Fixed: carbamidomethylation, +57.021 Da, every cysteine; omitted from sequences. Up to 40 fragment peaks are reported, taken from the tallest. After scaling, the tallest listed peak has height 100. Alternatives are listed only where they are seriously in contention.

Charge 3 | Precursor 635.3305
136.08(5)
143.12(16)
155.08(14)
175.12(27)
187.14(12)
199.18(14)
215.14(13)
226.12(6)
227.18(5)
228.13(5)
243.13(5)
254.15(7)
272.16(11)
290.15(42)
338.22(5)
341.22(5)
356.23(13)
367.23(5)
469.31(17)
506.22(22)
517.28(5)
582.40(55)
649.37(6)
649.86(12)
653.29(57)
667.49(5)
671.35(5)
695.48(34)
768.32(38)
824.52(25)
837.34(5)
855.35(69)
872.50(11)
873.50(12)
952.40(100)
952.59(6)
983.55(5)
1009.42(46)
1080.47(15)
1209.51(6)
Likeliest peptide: KNILLIEAGPSDFTDDR (very high)
PTMs: none
Molecular formula: C83H134N22O29
Calculated monoisotopic mass: 1902.9687 Da
Precursor error: +0.5 ppm
Bond coverage: 13 of 16
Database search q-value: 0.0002
Source protein: Glucose-methanol-choline oxidoreductase N-terminal domain-containing protein (BJF96_g7313, A0A2J8FBV7)
Order not fixed by the main ion series: K1-I3, T14-D15
Matched peaks: GP internal at 155.08, y1 at 175.12, IL-CO internal at 199.18, IE-CO internal at 215.14, b2-NH3 at 226.12, IL internal at 227.18, NI internal at 228.13, IE internal at 243.13, y2 at 290.15, b3-H2O at 338.22, NIL internal at 341.22, b3 at 356.23, b4 at 469.31, y4 at 506.22, b5 at 582.40, y5 at 653.29, a6 at 667.49, b6 at 695.48, y6 at 768.32, b7 at 824.52, y7-H2O at 837.34, y7 at 855.35, y8 at 952.40, b9 at 952.59, y9 at 1009.42, y10 at 1080.47, y11 at 1209.51

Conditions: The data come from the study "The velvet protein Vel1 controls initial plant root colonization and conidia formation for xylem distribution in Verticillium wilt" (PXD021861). In terms of species, the sample is from Verticillium dahliae JR2. The study characterises the four velvet proteins of the plant-pathogenic fungus Verticillium dahliae (Vel1, Vel2, Vel3, Vos1) in development, secondary metabolism and tomato infection. For the proteomics part, GFP-tagged velvet proteins were affinity-purified from vegetative mycelium with GFP-Trap beads and compared with free GFP and wild-type controls to find interaction partners. Conditions of this sample: strain: JR2; material: mycelium; medium: potato dextrose medium; time: 72 h growth; extract: GFP-Trap affinity pull-down. Cleaved with trypsin. Measured on Q Exactive HF. Note that fragments of known charge are reported as if singly charged.